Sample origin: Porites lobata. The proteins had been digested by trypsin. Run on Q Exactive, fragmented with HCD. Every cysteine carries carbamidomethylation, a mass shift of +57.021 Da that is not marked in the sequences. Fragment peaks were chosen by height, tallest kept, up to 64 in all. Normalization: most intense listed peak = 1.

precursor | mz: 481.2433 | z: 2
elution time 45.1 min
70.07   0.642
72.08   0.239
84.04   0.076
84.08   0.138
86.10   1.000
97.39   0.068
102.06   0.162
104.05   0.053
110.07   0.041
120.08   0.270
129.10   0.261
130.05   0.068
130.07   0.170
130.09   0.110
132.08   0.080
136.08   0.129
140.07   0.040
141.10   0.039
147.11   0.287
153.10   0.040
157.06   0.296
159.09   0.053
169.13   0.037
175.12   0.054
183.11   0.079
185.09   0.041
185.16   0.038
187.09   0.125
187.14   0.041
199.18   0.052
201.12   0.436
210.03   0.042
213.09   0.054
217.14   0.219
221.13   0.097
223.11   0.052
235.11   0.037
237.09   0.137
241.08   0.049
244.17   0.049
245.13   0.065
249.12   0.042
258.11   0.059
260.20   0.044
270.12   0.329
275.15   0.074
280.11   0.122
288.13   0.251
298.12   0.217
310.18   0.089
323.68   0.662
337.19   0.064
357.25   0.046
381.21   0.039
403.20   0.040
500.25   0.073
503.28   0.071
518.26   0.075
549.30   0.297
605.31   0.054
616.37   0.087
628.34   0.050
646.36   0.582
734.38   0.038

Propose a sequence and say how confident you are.
1. EWPPAAYK [99%]

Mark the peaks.
y6^2 323.68
immonium P 70.07
y6 646.36
y5 549.30
y1 147.11
y1-18 129.10
a2 288.13
b2-18 298.12
a1 102.06
immonium K-17 84.08
immonium Y 136.08
y1-17 130.09
y2 310.18
immonium E-18 84.04
y5^2 275.15
int. PPAAY 500.25
int. PPAA 337.19
immonium W 159.09
int. PAAY 403.20
y3 381.21

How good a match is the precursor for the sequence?
The calculated m/z is 481.2425, so the error is +1.6 ppm.

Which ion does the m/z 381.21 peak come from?
Ion y3 is the peak at m/z 381.21: the last 3 residues (AYK), charge 1+.

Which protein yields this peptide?
Uncharacterized protein (PLOB_00029709, A0ABN8RXD2), residues 24 to 31 (shared; other genes: 1).

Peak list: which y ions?
y1, y2, y3, y5 and y6.